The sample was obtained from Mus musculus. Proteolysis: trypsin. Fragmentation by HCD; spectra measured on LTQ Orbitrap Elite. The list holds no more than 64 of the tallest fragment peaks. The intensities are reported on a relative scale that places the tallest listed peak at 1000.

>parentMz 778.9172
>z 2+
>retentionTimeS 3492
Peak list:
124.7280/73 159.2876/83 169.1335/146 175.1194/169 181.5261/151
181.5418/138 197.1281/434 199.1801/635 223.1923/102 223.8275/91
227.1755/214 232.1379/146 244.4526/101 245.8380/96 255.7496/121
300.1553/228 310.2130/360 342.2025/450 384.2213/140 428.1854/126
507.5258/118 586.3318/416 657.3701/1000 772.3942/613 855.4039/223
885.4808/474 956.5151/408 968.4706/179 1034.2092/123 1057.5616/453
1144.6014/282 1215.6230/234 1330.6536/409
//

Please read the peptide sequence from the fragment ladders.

The neutral mass calculated from the precursor m/z 778.9172 and charge 2+ is 1555.820 Da.

Take water plus a proton (19.018) as the start and read the y series from the C-terminus:
y1 175.1194: +156.1016 = R
y? 586.3318: +411.2124 = an unresolved gap
y? 657.3701: +71.0383 = A
y? 772.3942: +115.0241 = D
y? 885.4808: +113.0866 = L/I
y? 956.5151: +71.0343 = A
y? 1057.5616: +101.0465 = T
y? 1144.6014: +87.0398 = S
y? 1215.6230: +71.0216 = A
y? 1330.6536: +115.0306 = D
From: last y ion; to: whole peptide (MH+); difference: 226.17 = perhaps L/I + L/I

Here is the b series, read from the N-terminus and starting from a proton (1.007):
b2 227.1755: +226.1682 = perhaps L/I + L/I
b3 342.2025: +115.0270 = D

Together the steps give [226.1682 Da]DASTALDA[411.2124 Da]R, with each open stretch written as its mass. Read L as L or I.

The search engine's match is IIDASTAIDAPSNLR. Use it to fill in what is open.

- II: calculated 226.168, observed 226.1682
- PSNL: calculated 411.212, observed 411.2124
Total: 1555.821 Da calculated, 1555.820 Da from the precursor.

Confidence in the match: almost certain, 99%
Interpreted peaks: 657.3701 -> y6 | 199.1801 -> a2 | 772.3942 -> y7 | 885.4808 -> y8 | 1057.5616 -> y10 | 342.2025 -> b3 | 586.3318 -> y5 | 1330.6536 -> y13 | 956.5151 -> y9 | 1144.6014 -> y11 | 1215.6230 -> y12 | 300.1553 -> int IDA | 227.1755 -> b2 | 175.1194 -> y1